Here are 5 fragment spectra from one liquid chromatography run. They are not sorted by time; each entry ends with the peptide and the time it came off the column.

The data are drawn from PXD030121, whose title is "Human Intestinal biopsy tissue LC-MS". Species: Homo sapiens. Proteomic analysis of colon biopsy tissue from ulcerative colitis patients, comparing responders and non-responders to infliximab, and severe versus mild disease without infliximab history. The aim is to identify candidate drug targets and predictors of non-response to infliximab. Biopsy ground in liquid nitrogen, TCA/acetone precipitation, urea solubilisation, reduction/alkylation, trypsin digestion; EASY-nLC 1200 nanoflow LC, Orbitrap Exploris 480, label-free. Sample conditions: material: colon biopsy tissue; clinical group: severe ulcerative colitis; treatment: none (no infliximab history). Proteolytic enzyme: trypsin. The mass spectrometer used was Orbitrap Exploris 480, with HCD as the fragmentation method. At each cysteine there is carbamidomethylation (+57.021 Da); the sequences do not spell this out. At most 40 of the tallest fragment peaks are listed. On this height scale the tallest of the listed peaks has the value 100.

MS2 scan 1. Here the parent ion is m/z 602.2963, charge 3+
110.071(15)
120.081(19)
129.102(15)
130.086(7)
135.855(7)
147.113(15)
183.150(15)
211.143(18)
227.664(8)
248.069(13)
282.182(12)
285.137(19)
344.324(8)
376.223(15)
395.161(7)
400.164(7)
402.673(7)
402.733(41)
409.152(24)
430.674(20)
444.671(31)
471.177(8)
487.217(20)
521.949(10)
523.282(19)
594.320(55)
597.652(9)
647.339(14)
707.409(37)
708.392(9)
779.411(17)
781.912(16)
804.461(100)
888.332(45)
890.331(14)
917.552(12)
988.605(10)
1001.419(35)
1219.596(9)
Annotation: y7 at 804.461; y5 at 594.320; b8 at 888.332; y7++ at 402.733; y6 at 707.409; b9 at 1001.419; b8++ at 444.671; b7++ at 409.152; imm. F at 120.081; y4 at 523.282; LP internal at 211.143; y14++ at 779.411; y1-H2O at 129.102; y3 at 376.223; imm. H at 110.071; y1 at 147.113; LP-CO internal at 183.150; b2 at 248.069; ALP internal at 282.182; y8 at 917.552; y1-NH3 at 130.086
Interpretation: SCM(ox)VGHEALPLAFTQK
Reliability: 90%
Alternatives: SCMVGH(ox)EALPLAFTQK (5%)
The peaks do not settle the modification site.
Eluted at 46.0 min

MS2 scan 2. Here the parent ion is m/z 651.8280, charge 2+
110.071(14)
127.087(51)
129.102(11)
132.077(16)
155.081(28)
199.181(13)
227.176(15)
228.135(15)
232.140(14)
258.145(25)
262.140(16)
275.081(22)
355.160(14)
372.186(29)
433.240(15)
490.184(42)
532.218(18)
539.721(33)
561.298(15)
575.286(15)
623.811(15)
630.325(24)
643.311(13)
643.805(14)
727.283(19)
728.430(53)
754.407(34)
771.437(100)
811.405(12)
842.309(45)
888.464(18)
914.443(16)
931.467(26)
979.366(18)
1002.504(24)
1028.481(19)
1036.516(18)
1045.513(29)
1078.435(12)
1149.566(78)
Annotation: y6 at 771.437; y6-NH3 at 754.407; y8 at 1045.513; b4 at 372.186; y7 at 931.467; b3 at 258.145; y8-NH3 at 1028.481; b5 at 532.218; y2 at 262.140; y7-NH3 at 914.443; y4 at 561.298; y3 at 433.240; b4-NH3 at 355.160; prec-NH3++ at 643.311; y1-H2O at 129.102
Interpretation: SGINCPIQK(carb)DK
Reliability: 90%
Eluted at 17.0 min

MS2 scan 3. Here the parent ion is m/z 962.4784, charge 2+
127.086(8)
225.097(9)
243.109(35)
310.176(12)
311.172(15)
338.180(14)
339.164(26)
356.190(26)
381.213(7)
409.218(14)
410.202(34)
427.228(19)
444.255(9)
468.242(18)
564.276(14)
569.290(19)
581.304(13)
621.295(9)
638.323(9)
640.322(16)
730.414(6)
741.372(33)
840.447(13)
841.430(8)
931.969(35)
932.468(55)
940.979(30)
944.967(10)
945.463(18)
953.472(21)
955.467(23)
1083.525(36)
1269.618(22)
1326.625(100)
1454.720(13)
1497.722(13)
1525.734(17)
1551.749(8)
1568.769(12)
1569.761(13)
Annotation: y12 at 1326.625; y10 at 1083.525; b2 at 243.109; b4-NH3 at 410.202; y7 at 741.372; b3-NH3 at 339.164; b3 at 356.190; y9 at 955.467; y11 at 1269.618; prec-H2O++ at 953.472; y5 at 569.290; b4 at 427.228; y4 at 468.242; b14-H2O at 1525.734; y6 at 640.322; b4-H2O at 409.218; b3-H2O at 338.180; y8 at 840.447; y13 at 1497.722; b5-NH3 at 581.304; y14 13C at 1569.761; y14 at 1568.769; y2 at 310.176; b6-NH3 at 638.323; b2-H2O at 225.097; y14-NH3 at 1551.749; b7 at 841.430; y3 at 381.213
Interpretation: QNIAK(carb)GWQDVTATSAYK
Reliability: 90%
Eluted at 49.0 min

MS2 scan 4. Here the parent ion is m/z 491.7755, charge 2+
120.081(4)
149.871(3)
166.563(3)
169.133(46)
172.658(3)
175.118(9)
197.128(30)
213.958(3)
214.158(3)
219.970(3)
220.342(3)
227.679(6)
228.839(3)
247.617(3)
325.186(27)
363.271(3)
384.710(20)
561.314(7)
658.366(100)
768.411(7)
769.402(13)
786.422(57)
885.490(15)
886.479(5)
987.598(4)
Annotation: y5 at 658.366; y6 at 786.422; a2 at 169.133; b2 at 197.128; b3 at 325.186; y6-H2O++ at 384.710; y7 at 885.490; y6-NH3 at 769.402; y1 at 175.118; y4 at 561.314; y6-H2O at 768.411
Interpretation: PVQPSWLR
Reliability: 99%
Eluted at 86.5 min

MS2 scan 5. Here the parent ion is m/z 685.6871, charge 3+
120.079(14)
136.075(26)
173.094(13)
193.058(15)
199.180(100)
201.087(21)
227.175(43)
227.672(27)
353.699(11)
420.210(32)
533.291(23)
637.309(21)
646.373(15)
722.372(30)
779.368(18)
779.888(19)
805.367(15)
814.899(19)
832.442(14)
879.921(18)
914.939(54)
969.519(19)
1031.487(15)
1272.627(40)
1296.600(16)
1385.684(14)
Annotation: a2 at 199.180; y17++ at 914.939; b2 at 227.175; y11 at 1272.627; y4 at 420.210; y5 at 533.291; AE internal at 201.087; y15++ at 814.899; y8 at 969.519; y14++ at 779.368; y6 at 646.373; y12 at 1385.684; y7 at 832.442; y3-H2O++ at 173.094
Interpretation: ILAEADGLSTN(deam)HWLIGTDK
Reliability: 95%
Eluted at 64.0 min